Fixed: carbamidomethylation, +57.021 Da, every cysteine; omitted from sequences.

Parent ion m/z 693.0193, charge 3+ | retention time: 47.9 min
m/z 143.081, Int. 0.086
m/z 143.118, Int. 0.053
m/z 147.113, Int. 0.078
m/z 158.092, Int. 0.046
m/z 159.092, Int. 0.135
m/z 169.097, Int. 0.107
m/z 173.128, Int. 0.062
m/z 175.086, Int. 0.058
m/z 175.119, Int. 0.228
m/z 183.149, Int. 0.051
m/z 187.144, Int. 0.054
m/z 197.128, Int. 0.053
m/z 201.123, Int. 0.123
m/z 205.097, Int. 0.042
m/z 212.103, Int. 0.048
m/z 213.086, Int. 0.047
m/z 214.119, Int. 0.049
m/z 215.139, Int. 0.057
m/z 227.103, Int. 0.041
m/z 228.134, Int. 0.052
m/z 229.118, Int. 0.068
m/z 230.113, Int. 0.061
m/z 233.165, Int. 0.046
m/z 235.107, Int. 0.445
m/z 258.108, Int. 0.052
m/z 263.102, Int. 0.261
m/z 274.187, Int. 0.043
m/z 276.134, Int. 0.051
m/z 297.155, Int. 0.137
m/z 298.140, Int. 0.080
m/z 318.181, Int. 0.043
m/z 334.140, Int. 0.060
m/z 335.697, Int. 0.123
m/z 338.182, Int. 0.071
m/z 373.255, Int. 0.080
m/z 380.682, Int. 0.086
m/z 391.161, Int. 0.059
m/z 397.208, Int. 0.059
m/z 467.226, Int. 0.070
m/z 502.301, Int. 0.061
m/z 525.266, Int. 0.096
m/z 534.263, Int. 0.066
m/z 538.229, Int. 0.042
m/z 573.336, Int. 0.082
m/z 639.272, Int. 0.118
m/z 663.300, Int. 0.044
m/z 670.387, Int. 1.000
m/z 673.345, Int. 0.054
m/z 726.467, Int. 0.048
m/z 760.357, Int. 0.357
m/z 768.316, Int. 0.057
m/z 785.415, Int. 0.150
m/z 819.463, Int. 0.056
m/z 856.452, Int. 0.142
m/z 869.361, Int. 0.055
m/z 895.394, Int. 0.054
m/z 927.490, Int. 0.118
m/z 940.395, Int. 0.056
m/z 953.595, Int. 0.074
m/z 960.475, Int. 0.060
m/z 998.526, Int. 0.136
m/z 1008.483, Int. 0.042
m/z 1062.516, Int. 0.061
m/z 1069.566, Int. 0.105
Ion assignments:
  143.081 AA internal
  158.092 y1-NH3
  169.097 PA internal
  175.119 y1
  201.123 EV-CO internal
  205.097 GF internal
  212.103 QT-H2O internal
  213.086 DP internal
  214.119 AAA internal
  229.118 EV internal
  230.113 QT internal
  235.107 a2
  258.108 AAD internal
  263.102 b2
  274.187 y2
  276.134 FQ internal
  298.140 PAE internal
  334.140 b3
  335.697 y6²⁺
  373.255 y3
  391.161 b4
  397.208 PAEV internal
  502.301 y4
  538.229 b5
  573.336 y5
  670.387 y6
  785.415 y7
  856.452 y8
  895.394 b8
  927.490 y9
  998.526 y10
  1008.483 b9
  1069.566 y11
Best candidate: DFAGFQTQLAAAADPAEVVR
Probability correct: 0.99
Molecular formula: C92H141N25O30
Calculated mass: 2076.0276 Da
Precursor error: +4.1 ppm
Share of listed intensity explained: 64%
Precursor neutral mass: 2076.036 Da

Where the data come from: The peptides result from digestion with trypsin. Instrument: Q Exactive (fragmentation by HCD).